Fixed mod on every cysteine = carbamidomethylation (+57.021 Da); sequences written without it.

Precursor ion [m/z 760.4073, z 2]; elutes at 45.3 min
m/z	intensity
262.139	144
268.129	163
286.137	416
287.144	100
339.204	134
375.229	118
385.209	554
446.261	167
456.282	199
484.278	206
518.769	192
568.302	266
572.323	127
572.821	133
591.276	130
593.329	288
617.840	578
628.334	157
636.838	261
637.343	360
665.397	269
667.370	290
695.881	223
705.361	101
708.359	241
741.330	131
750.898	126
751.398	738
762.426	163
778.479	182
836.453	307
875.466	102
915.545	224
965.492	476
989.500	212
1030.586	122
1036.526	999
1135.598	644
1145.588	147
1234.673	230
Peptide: EGVVVAEKDFALDK
Certainty: 99%
Other possibilities: none
Mods: none; Elemental formula: C68H110N16O23; Monoisotopic mass: 1518.7930 Da; Mass error: +4.7 ppm; Share of listed intensity explained: 71%; Bond coverage: 12 of 13; Order not shown by the fragments: D13-K14
Explained peaks:
262.139	144	y2
268.129	163	b3-H2O
286.137	416	b3
287.144	100	unknown
339.204	134	unknown
375.229	118	y3
385.209	554	b4
446.261	167	y4
456.282	199	a5
484.278	206	b5
518.769	192	y9(2+)
568.302	266	y10(2+)
572.323	127	unknown
572.821	133	unknown
591.276	130	unknown
593.329	288	y5
617.840	578	y11(2+)
628.334	157	unknown
636.838	261	unknown
637.343	360	unknown
665.397	269	unknown
667.370	290	y12(2+)
695.881	223	y13(2+)
705.361	101	unknown
708.359	241	y6
741.330	131	unknown
750.898	126	unknown
751.398	738	precursor-H2O(2+)
762.426	163	unknown
778.479	182	unknown
836.453	307	y7
875.466	102	unknown
915.545	224	unknown
965.492	476	y8
989.500	212	unknown
1030.586	122	unknown
1036.526	999	y9
1135.598	644	y10
1145.588	147	b11
1234.673	230	y11

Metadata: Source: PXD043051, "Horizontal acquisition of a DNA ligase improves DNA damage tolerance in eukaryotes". Species of origin: Adineta vaga. Conditions of this sample: material: whole animal soluble protein extract. The enzyme used for digestion was trypsin. MS/MS acquired on timsTOF Pro.